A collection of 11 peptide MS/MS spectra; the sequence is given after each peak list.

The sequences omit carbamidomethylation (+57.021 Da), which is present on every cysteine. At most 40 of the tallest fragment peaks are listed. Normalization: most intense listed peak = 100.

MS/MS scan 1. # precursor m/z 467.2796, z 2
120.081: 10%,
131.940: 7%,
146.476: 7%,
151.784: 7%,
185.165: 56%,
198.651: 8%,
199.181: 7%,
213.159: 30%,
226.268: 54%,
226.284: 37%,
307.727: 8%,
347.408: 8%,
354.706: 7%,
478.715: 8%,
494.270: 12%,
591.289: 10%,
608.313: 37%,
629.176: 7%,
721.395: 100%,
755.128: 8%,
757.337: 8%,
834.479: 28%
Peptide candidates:
* VLLNAFTR, 0.99
Intensity explained: 61% | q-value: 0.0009
Assignments:
120.081: 10% [Imm-F],
131.940: 7% [?],
146.476: 7% [?],
151.784: 7% [?],
185.165: 56% [a2+],
198.651: 8% [?],
199.181: 7% [?],
213.159: 30% [b2+],
226.268: 54% [?],
226.284: 37% [?],
307.727: 8% [?],
347.408: 8% [?],
354.706: 7% [?],
478.715: 8% [?],
494.270: 12% [y4+],
591.289: 10% [y5-NH3+],
608.313: 37% [y5+],
629.176: 7% [?],
721.395: 100% [y6+],
755.128: 8% [?],
757.337: 8% [?],
834.479: 28% [y7+]

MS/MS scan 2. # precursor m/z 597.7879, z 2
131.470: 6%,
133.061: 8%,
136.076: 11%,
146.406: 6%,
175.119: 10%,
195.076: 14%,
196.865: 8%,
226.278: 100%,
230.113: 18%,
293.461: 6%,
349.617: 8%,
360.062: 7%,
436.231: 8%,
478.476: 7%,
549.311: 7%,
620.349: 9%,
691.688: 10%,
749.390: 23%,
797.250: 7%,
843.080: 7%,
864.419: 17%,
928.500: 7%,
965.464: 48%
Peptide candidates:
* TQTDEALFNR, 0.90
Intensity explained: 40% | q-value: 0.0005
Assignments:
131.470: 6% [?],
133.061: 8% [?],
136.076: 11% [?],
146.406: 6% [?],
175.119: 10% [y1+],
195.076: 14% [?],
196.865: 8% [?],
226.278: 100% [?],
230.113: 18% [b2+],
293.461: 6% [?],
349.617: 8% [?],
360.062: 7% [?],
436.231: 8% [y3+],
478.476: 7% [?],
549.311: 7% [y4+],
620.349: 9% [y5+],
691.688: 10% [?],
749.390: 23% [y6+],
797.250: 7% [?],
843.080: 7% [?],
864.419: 17% [y7+],
928.500: 7% [?],
965.464: 48% [y8+]

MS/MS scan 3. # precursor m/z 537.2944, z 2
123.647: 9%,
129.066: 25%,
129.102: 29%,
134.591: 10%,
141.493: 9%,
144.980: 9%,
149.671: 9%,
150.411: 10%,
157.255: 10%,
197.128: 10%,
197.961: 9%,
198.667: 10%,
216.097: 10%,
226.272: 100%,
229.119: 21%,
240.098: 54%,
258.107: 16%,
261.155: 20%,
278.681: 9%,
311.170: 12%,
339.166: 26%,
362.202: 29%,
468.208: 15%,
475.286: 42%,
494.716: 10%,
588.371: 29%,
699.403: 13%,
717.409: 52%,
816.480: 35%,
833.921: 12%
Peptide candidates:
* EQVEILTNK, 0.99
Intensity explained: 60% | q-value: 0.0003
Assignments:
123.647: 9% [?],
129.066: 25% [?],
129.102: 29% [y1-H2O+],
134.591: 10% [?],
141.493: 9% [?],
144.980: 9% [?],
149.671: 9% [?],
150.411: 10% [?],
157.255: 10% [?],
197.128: 10% [?],
197.961: 9% [?],
198.667: 10% [?],
216.097: 10% [int(TN)],
226.272: 100% [?],
229.119: 21% [int(VE)],
240.098: 54% [b2-H2O+],
258.107: 16% [b2+],
261.155: 20% [y2+],
278.681: 9% [?],
311.170: 12% [?],
339.166: 26% [b3-H2O+],
362.202: 29% [y3+],
468.208: 15% [b4-H2O+],
475.286: 42% [y4+],
494.716: 10% [?],
588.371: 29% [y5+],
699.403: 13% [y6-H2O+],
717.409: 52% [y6+],
816.480: 35% [y7+],
833.921: 12% [?]

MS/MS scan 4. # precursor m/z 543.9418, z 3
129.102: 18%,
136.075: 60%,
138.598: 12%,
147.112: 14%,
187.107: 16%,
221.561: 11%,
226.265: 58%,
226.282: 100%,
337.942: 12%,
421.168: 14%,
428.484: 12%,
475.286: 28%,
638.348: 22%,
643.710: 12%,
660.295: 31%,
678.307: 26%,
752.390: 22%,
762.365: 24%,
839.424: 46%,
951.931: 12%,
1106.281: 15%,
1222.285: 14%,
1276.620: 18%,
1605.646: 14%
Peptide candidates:
* EKGEYALSNYTQVK, 0.90
Intensity explained: 46% | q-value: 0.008
Assignments:
129.102: 18% [y1-H2O+],
136.075: 60% [Imm-Y],
138.598: 12% [?],
147.112: 14% [y1+],
187.107: 16% [?],
221.561: 11% [?],
226.265: 58% [?],
226.282: 100% [?],
337.942: 12% [?],
421.168: 14% [int(GEYA)],
428.484: 12% [?],
475.286: 28% [y4+],
638.348: 22% [y5+],
643.710: 12% [?],
660.295: 31% [b6-H2O+],
678.307: 26% [b6+],
752.390: 22% [y6+],
762.365: 24% [?],
839.424: 46% [y7+],
951.931: 12% [?],
1106.281: 15% [?],
1222.285: 14% [?],
1276.620: 18% [?],
1605.646: 14% [?]

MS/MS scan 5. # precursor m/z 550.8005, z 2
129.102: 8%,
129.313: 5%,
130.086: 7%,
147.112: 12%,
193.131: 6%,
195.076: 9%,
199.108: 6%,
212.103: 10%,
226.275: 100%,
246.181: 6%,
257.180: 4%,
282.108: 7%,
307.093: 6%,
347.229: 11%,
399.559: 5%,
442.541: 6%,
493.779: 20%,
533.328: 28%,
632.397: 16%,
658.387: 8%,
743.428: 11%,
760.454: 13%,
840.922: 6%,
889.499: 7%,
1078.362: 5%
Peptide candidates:
* NPEQVSVTVK, 0.99
Intensity explained: 49% | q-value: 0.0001
Assignments:
129.102: 8% [y1-H2O+],
129.313: 5% [?],
130.086: 7% [y1-NH3+],
147.112: 12% [y1+],
193.131: 6% [?],
195.076: 9% [b2-NH3+],
199.108: 6% [?],
212.103: 10% [b2+],
226.275: 100% [?],
246.181: 6% [y2+],
257.180: 4% [?],
282.108: 7% [?],
307.093: 6% [?],
347.229: 11% [y3+],
399.559: 5% [?],
442.541: 6% [?],
493.779: 20% [y9++],
533.328: 28% [y5+],
632.397: 16% [y6+],
658.387: 8% [?],
743.428: 11% [y7-NH3+],
760.454: 13% [y7+],
840.922: 6% [?],
889.499: 7% [y8+],
1078.362: 5% [?]

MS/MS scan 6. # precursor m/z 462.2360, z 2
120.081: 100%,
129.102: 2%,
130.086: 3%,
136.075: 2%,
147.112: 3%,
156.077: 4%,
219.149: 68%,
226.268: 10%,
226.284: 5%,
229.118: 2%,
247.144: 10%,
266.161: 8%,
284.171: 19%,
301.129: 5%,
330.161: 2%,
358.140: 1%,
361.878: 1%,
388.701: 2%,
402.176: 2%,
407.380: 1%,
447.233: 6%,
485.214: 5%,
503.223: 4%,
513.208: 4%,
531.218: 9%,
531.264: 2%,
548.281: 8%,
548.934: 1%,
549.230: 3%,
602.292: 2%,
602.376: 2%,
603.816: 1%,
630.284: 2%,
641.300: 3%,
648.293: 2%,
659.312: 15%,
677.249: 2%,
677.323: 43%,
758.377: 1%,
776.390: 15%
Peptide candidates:
* FVETYHK, 0.99
Intensity explained: 85% | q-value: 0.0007
Assignments:
120.081: 100% [Imm-F],
129.102: 2% [y1-H2O+],
130.086: 3% [y1-NH3+],
136.075: 2% [Imm-Y],
147.112: 3% [y1+],
156.077: 4% [?],
219.149: 68% [a2+],
226.268: 10% [?],
226.284: 5% [?],
229.118: 2% [int(VE)],
247.144: 10% [b2+],
266.161: 8% [y2-H2O+],
284.171: 19% [y2+],
301.129: 5% [int(YH)],
330.161: 2% [y5-H2O++],
358.140: 1% [?],
361.878: 1% [?],
388.701: 2% [y6++],
402.176: 2% [int(TYH)],
407.380: 1% [?],
447.233: 6% [y3+],
485.214: 5% [?],
503.223: 4% [?],
513.208: 4% [?],
531.218: 9% [int(ETYH)],
531.264: 2% [?],
548.281: 8% [y4+],
548.934: 1% [?],
549.230: 3% [?],
602.292: 2% [?],
602.376: 2% [?],
603.816: 1% [?],
630.284: 2% [?],
641.300: 3% [?],
648.293: 2% [?],
659.312: 15% [y5-H2O+],
677.249: 2% [?],
677.323: 43% [y5+],
758.377: 1% [y6-H2O+],
776.390: 15% [y6+]

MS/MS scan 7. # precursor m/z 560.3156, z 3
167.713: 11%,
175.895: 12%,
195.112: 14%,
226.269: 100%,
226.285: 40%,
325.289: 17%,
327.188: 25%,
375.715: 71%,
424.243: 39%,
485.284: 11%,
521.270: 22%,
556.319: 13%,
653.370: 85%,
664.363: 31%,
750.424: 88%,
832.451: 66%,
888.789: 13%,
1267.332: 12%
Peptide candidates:
* LPTPPSAPAPPPAAAAPR, 0.90
Intensity explained: 69% | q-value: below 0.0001
Assignments:
167.713: 11% [?],
175.895: 12% [?],
195.112: 14% [int(PP)],
226.269: 100% [?],
226.285: 40% [?],
325.289: 17% [?],
327.188: 25% [y7++],
375.715: 71% [y8++],
424.243: 39% [y9++],
485.284: 11% [y5+],
521.270: 22% [int(PPSAPA)],
556.319: 13% [y6+],
653.370: 85% [y7+],
664.363: 31% [b7+],
750.424: 88% [y8+],
832.451: 66% [b9+],
888.789: 13% [?],
1267.332: 12% [?]

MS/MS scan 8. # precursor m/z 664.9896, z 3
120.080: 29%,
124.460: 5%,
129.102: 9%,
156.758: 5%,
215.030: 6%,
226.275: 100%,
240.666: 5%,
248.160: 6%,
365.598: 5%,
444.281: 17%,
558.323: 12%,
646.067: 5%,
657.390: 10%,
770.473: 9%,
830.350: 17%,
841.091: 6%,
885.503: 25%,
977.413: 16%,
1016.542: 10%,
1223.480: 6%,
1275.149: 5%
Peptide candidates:
* KVEEDDNFMDLVNPVTK, 0.99
Intensity explained: 54% | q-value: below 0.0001
Assignments:
120.080: 29% [Imm-F],
124.460: 5% [?],
129.102: 9% [y1-H2O+],
156.758: 5% [?],
215.030: 6% [?],
226.275: 100% [?],
240.666: 5% [?],
248.160: 6% [y2+],
365.598: 5% [?],
444.281: 17% [y4+],
558.323: 12% [y5+],
646.067: 5% [?],
657.390: 10% [y6+],
770.473: 9% [y7+],
830.350: 17% [b7+],
841.091: 6% [?],
885.503: 25% [y8+],
977.413: 16% [b8+],
1016.542: 10% [y9+],
1223.480: 6% [b10+],
1275.149: 5% [?]

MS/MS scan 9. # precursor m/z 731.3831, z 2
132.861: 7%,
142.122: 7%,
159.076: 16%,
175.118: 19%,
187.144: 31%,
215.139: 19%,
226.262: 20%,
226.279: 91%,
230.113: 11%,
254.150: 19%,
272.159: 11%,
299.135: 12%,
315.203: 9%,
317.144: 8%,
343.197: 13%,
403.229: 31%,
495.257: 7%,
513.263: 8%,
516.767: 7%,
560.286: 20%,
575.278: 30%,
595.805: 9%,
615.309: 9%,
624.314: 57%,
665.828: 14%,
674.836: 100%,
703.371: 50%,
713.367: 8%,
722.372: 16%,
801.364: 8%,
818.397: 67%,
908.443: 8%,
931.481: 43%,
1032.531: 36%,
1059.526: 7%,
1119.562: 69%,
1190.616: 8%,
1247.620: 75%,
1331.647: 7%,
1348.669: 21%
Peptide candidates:
* ITGASTLDKGDVER, 0.99
Intensity explained: 83% | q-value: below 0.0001
Assignments:
132.861: 7% [?],
142.122: 7% [?],
159.076: 16% [int(TG)],
175.118: 19% [y1+],
187.144: 31% [a2+],
215.139: 19% [b2+],
226.262: 20% [?],
226.279: 91% [?],
230.113: 11% [int(TGA)],
254.150: 19% [b3-H2O+],
272.159: 11% [b3+],
299.135: 12% [?],
315.203: 9% [a4+],
317.144: 8% [int(TGAS)],
343.197: 13% [b4+],
403.229: 31% [y3+],
495.257: 7% [?],
513.263: 8% [b6-H2O+],
516.767: 7% [y9++],
560.286: 20% [y10++],
575.278: 30% [y5+],
595.805: 9% [y11++],
615.309: 9% [y12-H2O++],
624.314: 57% [y12++],
665.828: 14% [y13-H2O++],
674.836: 100% [y13++],
703.371: 50% [y6+],
713.367: 8% [?],
722.372: 16% [parent-H2O++],
801.364: 8% [y7-NH3+],
818.397: 67% [y7+],
908.443: 8% [?],
931.481: 43% [y8+],
1032.531: 36% [y9+],
1059.526: 7% [b11+],
1119.562: 69% [y10+],
1190.616: 8% [?],
1247.620: 75% [y12+],
1331.647: 7% [y13-NH3+],
1348.669: 21% [y13+]

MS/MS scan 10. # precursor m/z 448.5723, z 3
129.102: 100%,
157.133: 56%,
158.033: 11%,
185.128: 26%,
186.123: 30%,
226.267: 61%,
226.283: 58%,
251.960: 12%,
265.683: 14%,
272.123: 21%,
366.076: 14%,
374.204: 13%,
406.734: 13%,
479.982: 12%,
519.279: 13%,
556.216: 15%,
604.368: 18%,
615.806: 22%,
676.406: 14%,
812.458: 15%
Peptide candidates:
* LAEAM[+15.9949]HAVTSGKL, 0.90
Intensity explained: 34% | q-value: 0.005
Assignments:
129.102: 100% [?],
157.133: 56% [a2+],
158.033: 11% [?],
185.128: 26% [b2+],
186.123: 30% [?],
226.267: 61% [?],
226.283: 58% [?],
251.960: 12% [?],
265.683: 14% [?],
272.123: 21% [int(AEA)],
366.076: 14% [?],
374.204: 13% [int(TSGK)],
406.734: 13% [y8++],
479.982: 12% [?],
519.279: 13% [?],
556.216: 15% [?],
604.368: 18% [y6+],
615.806: 22% [y12++],
676.406: 14% [?],
812.458: 15% [y8+]

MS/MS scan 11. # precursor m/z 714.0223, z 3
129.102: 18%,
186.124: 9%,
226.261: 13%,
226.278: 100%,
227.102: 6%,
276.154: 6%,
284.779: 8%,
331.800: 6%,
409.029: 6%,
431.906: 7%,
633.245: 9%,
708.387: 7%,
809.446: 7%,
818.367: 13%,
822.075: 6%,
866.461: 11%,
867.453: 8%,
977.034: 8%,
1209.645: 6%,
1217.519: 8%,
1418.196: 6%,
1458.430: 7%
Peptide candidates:
* GKPEYQDLQNTGTTFLAEK, 0.90
Intensity explained: 26% | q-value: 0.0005
Assignments:
129.102: 18% [y1-H2O+],
186.124: 9% [b2+],
226.261: 13% [?],
226.278: 100% [?],
227.102: 6% [?],
276.154: 6% [y2+],
284.779: 8% [?],
331.800: 6% [?],
409.029: 6% [?],
431.906: 7% [?],
633.245: 9% [?],
708.387: 7% [y6+],
809.446: 7% [y7+],
818.367: 13% [b7+],
822.075: 6% [?],
866.461: 11% [y8+],
867.453: 8% [?],
977.034: 8% [?],
1209.645: 6% [?],
1217.519: 8% [?],
1418.196: 6% [?],
1458.430: 7% [?]

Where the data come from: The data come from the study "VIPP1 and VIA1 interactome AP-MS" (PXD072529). The study's record names Synechocystis sp. PCC 6803 and Chlamydomonas reinhardtii. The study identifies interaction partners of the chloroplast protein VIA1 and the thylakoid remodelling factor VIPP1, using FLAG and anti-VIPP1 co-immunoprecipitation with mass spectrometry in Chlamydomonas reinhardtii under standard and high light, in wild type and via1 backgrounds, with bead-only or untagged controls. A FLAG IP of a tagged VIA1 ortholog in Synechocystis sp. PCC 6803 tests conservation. The sample: extract: co-immunoprecipitation eluate, in-gel trypsin digest. Digest: trypsin. Dissociation method: HCD.